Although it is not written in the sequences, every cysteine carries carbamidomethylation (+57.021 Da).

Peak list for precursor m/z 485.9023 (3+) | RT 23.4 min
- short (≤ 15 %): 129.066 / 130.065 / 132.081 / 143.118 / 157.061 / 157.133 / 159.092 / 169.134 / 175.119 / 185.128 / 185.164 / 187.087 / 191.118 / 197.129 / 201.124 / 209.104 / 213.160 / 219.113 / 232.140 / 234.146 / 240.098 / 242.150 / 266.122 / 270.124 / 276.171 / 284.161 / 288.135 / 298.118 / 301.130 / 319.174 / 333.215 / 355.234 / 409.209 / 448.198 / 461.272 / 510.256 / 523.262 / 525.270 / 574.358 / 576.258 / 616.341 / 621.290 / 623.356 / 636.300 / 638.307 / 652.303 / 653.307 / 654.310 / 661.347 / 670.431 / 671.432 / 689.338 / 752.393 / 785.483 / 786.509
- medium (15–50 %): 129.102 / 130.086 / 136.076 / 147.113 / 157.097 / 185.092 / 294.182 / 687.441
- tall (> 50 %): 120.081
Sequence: FYHAGLEQTDFK
Conf.: 99%
Alternatives: none close
Modified residues: none; Molecular formula: C68H94N16O20; Monoisotopic mass: 1454.6830 Da; Mass error: +1.4 ppm; Explained intensity: 44%; Backbone bonds with an ion: 8 of 11; Measured neutral mass: 1454.685 Da
Peaks accounted for: Imm-F (120.081), y1-18 (129.102), y1-17 (130.086), Imm-Y (136.076), y1 (147.113), AGL internal (242.150), y2-18 (276.171), y2 (294.182), y3 (409.209), b3 (448.198), y4 (510.256), b5 (576.258), y5-17 (621.290), y5 (638.307), a6 (661.347), b6 (689.338)
Likely also present: SPVILQVSK (2+), giving b2 (185.092), y2 (234.146), b3 (284.161), y3 (333.215), y4 (461.272), y5 (574.358), y6 (687.441), y7 (786.509)

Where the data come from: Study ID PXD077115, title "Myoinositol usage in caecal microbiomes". The sample under study is from Gallus gallus. Sample details: material: enrichment culture cell pellet from caecal digesta; treatment: 13C-labelled myo-inositol, 1 mM; dose: 1 mM; time: 8 hour incubation; medium: anaerobic minimal medium, 39 °C. Proteins were cut into peptides with trypsin. Precursors were fragmented using HCD; instrument: Q Exactive HF.